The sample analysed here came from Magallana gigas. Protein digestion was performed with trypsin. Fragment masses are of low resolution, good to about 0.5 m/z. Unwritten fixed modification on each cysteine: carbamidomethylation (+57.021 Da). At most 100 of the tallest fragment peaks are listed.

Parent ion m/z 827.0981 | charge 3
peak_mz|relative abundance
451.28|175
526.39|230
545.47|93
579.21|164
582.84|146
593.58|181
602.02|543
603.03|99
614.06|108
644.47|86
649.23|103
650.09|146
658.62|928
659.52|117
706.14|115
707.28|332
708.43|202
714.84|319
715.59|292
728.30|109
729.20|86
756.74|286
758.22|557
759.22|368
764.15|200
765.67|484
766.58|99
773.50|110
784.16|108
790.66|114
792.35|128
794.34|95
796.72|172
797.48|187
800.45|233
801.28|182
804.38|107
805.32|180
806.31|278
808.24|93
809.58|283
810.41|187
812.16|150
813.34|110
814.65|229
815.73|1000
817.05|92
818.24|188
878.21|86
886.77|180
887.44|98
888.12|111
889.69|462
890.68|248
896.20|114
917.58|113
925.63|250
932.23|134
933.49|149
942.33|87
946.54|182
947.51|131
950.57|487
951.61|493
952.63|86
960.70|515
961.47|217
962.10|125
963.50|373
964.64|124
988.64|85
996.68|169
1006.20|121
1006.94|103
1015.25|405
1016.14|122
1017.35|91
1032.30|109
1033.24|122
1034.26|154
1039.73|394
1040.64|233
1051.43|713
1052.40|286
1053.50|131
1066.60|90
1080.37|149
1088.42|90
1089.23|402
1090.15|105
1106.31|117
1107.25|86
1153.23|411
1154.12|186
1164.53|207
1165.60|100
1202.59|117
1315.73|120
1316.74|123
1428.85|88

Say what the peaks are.
451.28 y3+ | 579.21 y4+ | 707.28 y5+ | 950.57 y7+ | 1051.43 y8+ | 1164.53 y9+ | 815.73 y14++ | 963.50 b9+ | 1202.59 b12+ | 602.02 b12++ | 1315.73 b13+ | 658.62 b13++ | 1428.85 b14+ | 714.84 b14++ | 765.67 b15++ | 1015.25 b19++ | 1153.23 b21++ | 946.54 b9-NH3+ | 947.51 b9-NH3+ isotope | 964.64 b9+ isotope | 1052.40 y8+ isotope | 1165.60 y9+ isotope | 1316.74 b13+ isotope

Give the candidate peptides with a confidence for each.
QLMGIHGLIPAAIITQDQQM(ox)ER
How sure: 99%

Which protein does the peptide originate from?
Malic enzyme (A0A8W8JA78), residues 78 to 99; number of other genes with the same peptide: 1.

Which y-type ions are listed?
y3, y4, y5, y7, y8, y9 and y14.

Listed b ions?
b9, b12, b13, b14, b15, b19 and b21.

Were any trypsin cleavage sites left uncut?
The peptide contains none.